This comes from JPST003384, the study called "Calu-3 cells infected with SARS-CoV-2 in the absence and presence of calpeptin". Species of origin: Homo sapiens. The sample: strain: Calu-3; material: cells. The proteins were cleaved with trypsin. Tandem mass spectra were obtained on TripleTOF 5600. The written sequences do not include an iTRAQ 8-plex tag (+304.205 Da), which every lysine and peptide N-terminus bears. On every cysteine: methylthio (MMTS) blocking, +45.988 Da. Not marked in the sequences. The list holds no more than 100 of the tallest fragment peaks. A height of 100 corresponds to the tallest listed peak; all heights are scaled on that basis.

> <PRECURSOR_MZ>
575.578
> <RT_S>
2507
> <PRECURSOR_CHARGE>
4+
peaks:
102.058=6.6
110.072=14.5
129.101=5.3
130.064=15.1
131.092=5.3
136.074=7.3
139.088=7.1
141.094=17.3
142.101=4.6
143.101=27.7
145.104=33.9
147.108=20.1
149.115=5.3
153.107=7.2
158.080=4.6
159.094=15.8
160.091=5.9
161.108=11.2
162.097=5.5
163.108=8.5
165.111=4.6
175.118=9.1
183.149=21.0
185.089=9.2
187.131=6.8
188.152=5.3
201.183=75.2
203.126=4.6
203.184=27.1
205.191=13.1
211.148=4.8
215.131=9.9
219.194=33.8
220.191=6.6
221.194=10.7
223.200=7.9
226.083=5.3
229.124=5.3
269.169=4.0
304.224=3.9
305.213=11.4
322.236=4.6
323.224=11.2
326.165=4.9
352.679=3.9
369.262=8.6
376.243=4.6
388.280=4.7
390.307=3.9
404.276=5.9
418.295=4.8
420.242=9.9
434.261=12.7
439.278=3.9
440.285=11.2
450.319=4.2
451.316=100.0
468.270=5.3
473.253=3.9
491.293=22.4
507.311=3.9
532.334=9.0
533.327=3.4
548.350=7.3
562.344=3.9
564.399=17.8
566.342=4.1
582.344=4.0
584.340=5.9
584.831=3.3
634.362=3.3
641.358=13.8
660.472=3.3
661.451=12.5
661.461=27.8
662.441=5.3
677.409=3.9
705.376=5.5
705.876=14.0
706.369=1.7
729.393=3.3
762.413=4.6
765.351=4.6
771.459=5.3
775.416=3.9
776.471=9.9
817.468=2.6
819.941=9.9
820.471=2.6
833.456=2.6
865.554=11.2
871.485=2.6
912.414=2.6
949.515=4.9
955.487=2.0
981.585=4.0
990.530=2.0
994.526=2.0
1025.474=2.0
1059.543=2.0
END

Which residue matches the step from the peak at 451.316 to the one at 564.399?
The residue matching the gap of 113.083 is leucine or isoleucine (L/I), residue mass 113.084.

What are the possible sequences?
KEDWNEIDPIK
Assignment confidence: near certain, 99%

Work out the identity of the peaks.
159.094  imm(W)
305.213  intact tag
369.262  b1++
451.316  y1
491.293  b3++
564.399  y2
584.340  b4++
641.358  b5++
661.451  y3
705.876  b6++
762.413  b7++
776.471  y4
819.941  b8++
981.585  b3

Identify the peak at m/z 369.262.
At m/z 369.262 the ion is b1++, which denotes the first residue (K), charge 2+.

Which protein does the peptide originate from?
Polypeptide N-acetylgalactosaminyltransferase 2 (GALNT2, Q10471), residues 42 to 52.

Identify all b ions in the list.
b1, b3, b4, b5, b6, b7 and b8.

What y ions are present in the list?
y1, y2, y3 and y4.